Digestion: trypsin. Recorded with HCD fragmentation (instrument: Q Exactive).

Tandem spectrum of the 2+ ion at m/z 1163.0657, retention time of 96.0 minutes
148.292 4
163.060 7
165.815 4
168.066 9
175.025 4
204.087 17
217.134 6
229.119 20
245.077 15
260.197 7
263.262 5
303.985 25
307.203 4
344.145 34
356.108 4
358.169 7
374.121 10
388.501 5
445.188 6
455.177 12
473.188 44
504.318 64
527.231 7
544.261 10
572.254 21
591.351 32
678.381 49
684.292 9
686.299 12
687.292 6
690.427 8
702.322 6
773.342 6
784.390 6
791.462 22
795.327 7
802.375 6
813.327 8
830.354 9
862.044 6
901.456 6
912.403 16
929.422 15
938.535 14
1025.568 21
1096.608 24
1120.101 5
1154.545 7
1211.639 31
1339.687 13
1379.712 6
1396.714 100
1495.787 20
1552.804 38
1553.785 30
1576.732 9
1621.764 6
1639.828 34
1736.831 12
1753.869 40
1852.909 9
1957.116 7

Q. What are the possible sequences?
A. VEDEVNSGVGQDASFLSSPFLK
Estimated confidence: 99%
Other candidates: none

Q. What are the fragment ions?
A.
229.119 b2
245.077 ED internal
260.197 y2
344.145 b3
356.108 EDE-H2O internal
358.169 VNSG internal
374.121 EDE internal
455.177 b4-H2O
473.188 b4
504.318 y4
544.261 a5
572.254 b5
591.351 y5
678.381 y6
686.299 b6
773.342 b7
791.462 y7
813.327 b8-NH3
830.354 b8
912.403 b9-NH3
929.422 b9
938.535 y8
1025.568 y9
1096.608 y10
1154.545 p-NH3²⁺
1211.639 y11
1339.687 y12
1396.714 y13
1495.787 y14
1552.804 y15
1639.828 y16
1736.831 y17-NH3
1753.869 y17